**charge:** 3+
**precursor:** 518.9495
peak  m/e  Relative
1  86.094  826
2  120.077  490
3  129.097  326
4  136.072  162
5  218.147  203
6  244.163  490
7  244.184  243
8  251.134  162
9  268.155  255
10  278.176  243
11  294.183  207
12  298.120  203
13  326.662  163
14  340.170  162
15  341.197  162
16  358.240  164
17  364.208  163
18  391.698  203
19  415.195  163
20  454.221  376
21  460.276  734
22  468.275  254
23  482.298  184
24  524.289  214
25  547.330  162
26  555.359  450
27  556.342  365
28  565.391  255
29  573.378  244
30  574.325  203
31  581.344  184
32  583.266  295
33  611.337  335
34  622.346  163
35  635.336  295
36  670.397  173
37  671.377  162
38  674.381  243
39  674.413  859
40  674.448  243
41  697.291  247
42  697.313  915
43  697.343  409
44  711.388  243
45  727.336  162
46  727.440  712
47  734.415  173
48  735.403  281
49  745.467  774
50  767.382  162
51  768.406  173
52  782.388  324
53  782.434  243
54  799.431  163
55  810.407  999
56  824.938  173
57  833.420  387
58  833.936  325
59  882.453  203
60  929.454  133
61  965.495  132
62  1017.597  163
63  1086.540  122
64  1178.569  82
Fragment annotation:
86.094 imm. L/I
218.147 y_2
278.176 y_5-H2O^2+
454.221 b_3
460.276 y_4
555.359 y_5-H2O
556.342 y_5-NH3
583.266 b_4
635.336 y_11-H2O^2+
674.413 y_6
697.313 b_5
727.440 y_7-H2O
Putative peptide: (pyro)-QRWENIATILEAK
Reliability: fairly high, 95%
PTMs: cyclisation to pyroglutamate on the N-terminus
Molecular formula: C70H111N19O21
Calculated monoisotopic mass: 1553.8202 Da
Explained intensity: 33%
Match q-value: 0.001
Taxon: Homo sapiens
Residues whose order the peaks leave open: Q1-W3, I6-A7, T8-I9, L10-E11, A12-K13

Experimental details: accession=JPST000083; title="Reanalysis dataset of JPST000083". Species: Homo sapiens. The sample: strain: 414C2 induced pluripotent stem cell line; material: cells. The peptides result from digestion with trypsin. Spectra were acquired on TripleTOF 5600.